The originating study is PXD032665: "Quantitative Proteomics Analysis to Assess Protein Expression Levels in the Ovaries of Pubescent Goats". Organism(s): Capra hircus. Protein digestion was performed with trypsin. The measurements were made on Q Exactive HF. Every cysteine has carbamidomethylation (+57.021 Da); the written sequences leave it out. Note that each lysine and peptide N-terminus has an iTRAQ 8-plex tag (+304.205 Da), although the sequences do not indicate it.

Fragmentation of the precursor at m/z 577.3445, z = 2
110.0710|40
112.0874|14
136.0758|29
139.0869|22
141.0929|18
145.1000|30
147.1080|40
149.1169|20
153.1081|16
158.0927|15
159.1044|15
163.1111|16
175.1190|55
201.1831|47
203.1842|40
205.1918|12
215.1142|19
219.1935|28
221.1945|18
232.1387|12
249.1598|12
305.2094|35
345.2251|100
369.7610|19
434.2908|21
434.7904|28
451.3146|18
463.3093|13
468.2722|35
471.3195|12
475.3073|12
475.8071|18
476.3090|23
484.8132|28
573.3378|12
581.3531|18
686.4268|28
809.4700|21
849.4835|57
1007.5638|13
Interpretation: YLLDIGR
Estimated probability: 0.65
Competing matches: YLIDLGR - 0.35
These differ only by I and L, which have the same mass.
Precursor neutral mass: 1152.674 Da
Annotated peaks, assuming the first: y1 (175.1190), y2 (232.1387), y3 (345.2251), y5 (573.3378), y6 (686.4268), b1 (468.2722), b2 (581.3531), b4 (809.4700), y1-NH3 (158.0927), y2-NH3 (215.1142), imm(R-NH3) (112.0874), imm(Y) (136.0758)